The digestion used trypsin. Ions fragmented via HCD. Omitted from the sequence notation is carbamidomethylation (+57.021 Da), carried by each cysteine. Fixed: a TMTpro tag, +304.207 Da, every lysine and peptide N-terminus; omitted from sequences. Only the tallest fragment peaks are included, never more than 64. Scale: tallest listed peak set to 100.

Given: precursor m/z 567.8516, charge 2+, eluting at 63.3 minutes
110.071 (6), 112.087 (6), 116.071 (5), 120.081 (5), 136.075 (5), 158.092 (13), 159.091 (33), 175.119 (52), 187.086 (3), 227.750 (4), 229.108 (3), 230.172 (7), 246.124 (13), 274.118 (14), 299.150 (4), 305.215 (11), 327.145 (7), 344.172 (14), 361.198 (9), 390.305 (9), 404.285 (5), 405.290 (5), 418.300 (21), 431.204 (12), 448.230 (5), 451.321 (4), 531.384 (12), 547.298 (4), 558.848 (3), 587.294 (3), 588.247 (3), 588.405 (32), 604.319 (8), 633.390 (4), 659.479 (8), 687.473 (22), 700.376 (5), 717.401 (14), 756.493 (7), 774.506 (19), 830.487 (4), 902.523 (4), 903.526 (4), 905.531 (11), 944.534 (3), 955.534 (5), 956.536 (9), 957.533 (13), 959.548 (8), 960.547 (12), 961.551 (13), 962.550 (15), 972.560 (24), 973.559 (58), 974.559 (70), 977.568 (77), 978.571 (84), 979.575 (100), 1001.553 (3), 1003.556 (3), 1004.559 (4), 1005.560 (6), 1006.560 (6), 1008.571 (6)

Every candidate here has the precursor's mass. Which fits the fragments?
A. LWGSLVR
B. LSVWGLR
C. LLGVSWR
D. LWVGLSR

LLGVSWR, labeled C. b and y ion matches: 3 for A, 3 for B, 11 for C and 3 for D.

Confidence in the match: high, 99%
Matched peaks: 112.087 = imm. R-NH3; 158.092 = y1-NH3; 159.091 = imm. W; 175.119 = y1; 305.215 = cleaved tag; 344.172 = y2-NH3; 361.198 = y2; 390.305 = a1; 418.300 = b1; 431.204 = y3-NH3; 448.230 = y3; 531.384 = b2; 547.298 = y4; 558.848 = precursor-H2O²⁺; 587.294 = y5-NH3; 588.405 = b3; 604.319 = y5; 659.479 = a4; 687.473 = b4; 700.376 = y6-NH3; 717.401 = y6; 756.493 = b5-H2O; 774.506 = b5